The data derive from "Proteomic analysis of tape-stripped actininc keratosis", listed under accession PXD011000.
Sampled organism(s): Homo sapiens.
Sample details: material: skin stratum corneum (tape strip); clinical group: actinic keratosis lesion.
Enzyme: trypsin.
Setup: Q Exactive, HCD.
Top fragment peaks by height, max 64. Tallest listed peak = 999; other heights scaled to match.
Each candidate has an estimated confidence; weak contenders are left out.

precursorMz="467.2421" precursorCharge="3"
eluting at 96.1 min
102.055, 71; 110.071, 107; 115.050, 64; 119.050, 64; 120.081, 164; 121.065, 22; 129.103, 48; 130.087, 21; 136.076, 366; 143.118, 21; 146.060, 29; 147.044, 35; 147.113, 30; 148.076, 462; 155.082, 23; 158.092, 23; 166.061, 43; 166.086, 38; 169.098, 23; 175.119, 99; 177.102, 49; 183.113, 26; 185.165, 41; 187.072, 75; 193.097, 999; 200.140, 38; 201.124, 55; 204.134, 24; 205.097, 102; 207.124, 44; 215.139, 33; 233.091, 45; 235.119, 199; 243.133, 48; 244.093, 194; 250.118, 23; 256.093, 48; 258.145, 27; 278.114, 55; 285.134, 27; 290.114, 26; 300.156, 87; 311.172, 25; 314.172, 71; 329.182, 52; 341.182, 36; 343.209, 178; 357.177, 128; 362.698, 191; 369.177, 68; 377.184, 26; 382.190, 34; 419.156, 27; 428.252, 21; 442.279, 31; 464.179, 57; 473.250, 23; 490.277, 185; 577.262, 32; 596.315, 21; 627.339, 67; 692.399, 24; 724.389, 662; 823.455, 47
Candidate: (cam)-YGGELVPHFPAR, probability 0.65; alternatively YGGE(cam)LVPHFPAR, probability 0.05
Localization is not certain.
Identified fragments (best match):
193.10: a1
724.39: y6
136.08: Y immonium
235.12: internal-PH
244.09: internal-GGE
362.70: y6++
490.28: y4
343.21: y3
120.08: F immonium
357.18: internal-GGEL
110.07: H immonium
175.12: y1
300.16: internal-GEL
187.07: internal-GE
102.06: E immonium
314.17: y5++
627.34: y5
115.05: internal-GG
464.18: b4
278.11: b2
243.13: internal-EL
823.46: y7
207.12: internal-PH-CO
382.19: internal-PHF
215.14: internal-EL-CO
577.26: b5
285.13: internal-HF
250.12: a2
169.10: internal-PA
158.09: y1-NH3
473.25: y4-NH3